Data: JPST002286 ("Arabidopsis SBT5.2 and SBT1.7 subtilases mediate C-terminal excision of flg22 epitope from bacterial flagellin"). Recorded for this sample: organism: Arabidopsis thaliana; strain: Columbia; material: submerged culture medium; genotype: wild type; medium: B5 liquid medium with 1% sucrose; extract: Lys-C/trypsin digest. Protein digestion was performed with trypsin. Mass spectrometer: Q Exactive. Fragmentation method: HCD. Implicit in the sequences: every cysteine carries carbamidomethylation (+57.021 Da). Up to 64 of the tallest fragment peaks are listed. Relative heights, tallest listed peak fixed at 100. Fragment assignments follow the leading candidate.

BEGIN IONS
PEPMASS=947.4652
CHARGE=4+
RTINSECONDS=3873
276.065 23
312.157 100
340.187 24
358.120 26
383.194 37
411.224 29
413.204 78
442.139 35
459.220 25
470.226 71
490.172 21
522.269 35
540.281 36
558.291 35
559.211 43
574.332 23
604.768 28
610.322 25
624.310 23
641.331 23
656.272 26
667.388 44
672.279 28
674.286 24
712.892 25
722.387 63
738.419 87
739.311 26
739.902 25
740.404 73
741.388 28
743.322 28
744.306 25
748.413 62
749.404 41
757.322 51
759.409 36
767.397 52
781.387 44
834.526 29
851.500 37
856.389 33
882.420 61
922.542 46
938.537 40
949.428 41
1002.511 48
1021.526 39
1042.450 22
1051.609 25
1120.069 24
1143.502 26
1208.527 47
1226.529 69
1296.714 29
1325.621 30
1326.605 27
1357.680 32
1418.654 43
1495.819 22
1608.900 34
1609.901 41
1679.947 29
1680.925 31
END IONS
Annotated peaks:
* 312.157 = int(PVD)
* 413.204 = int(PTVD)
* 740.404 = b8-H2O
* 470.226 = int(PVDAS)
* 748.413 = b15^2
* 1418.654 = y14
* 949.428 = y9
* 1609.901 = b16 iso1
* 383.194 = int(PVDA)
* 540.281 = b6-H2O
* 558.291 = b6
* 1608.900 = b16
* 411.224 = int(PELA)
* 1296.714 = b13
* 1679.947 = b17
* 741.388 = b8-NH3
* 712.892 = b14^2
* 610.322 = int(PELAQA)
* 459.220 = b5
* 739.902 = b15-NH3^2
* 674.286 = int(PTVDCT)
* 340.187 = int(PEL)
* 1120.069 = b23-NH3^2
* 641.331 = b7-H2O
* 1495.819 = b15
Possible peptides: {"SVANSVTVKPELAQALASNCGASLPVDASPTVDCTTVG": "60%"}
Measured neutral mass: 3785.832 Da